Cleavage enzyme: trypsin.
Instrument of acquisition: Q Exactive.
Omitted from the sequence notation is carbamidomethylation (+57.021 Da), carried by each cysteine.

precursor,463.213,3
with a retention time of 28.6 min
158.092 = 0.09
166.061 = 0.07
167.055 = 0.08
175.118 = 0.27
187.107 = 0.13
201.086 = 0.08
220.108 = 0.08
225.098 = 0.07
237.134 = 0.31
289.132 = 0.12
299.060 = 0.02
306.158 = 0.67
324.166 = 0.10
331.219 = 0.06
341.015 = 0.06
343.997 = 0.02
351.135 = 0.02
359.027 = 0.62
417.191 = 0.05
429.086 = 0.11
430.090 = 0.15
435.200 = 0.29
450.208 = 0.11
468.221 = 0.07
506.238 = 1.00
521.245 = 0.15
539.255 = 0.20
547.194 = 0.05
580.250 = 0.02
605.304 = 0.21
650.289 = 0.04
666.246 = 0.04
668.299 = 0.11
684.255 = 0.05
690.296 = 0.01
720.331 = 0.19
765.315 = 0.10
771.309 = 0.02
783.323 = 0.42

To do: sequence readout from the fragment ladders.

Converting the precursor at m/z 463.213 (3+) to neutral mass gives 1386.617 Da.

y ions: C-terminus first, starting mass water plus a proton (19.018):
y1 175.118: +156.100 = R
y2 306.158: +131.040 = M
y3 435.200: +129.042 = E
y4 506.238: +71.038 = A
y5 605.304: +99.066 = V
y6 720.331: +115.027 = D
From: last y ion; to: whole peptide (MH+); difference: 667.29 = an unread stretch

b ions, from the N-terminus, starting at a proton (1.007):
b2 237.134: +236.127 = a gap (could be H + V, in either order)
b3 324.166: +87.032 = S
b5 468.221: +144.055 = a gap (could be G + S, in either order)
b6 539.255: +71.034 = A
b7 668.299: +129.044 = E
b8 783.323: +115.024 = D

Result: <gap 236.127>S<gap 144.055>AEDVAEMR, incomplete where a mass is shown.

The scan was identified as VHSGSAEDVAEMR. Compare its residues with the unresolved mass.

VH weighs 236.127, for the gap of 236.127.
GS weighs 144.053, for the gap of 144.055.
Its calculated mass is 1386.620 Da, and the precursor gives 1386.617.

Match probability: 0.99
Identified fragments:
175.118	y1+
306.158	y2+
435.200	y3+
506.238	y4+
605.304	y5+
720.331	y6+
237.134	b2+
324.166	b3+
468.221	b5+
539.255	b6+
668.299	b7+
783.323	b8+
158.092	y1-NH3+
289.132	y2-NH3+
417.191	y3-H2O+
450.208	b5-H2O+
521.245	b6-H2O+
650.289	b7-H2O+
765.315	b8-H2O+
201.086	int(AE)
225.098	int(HS)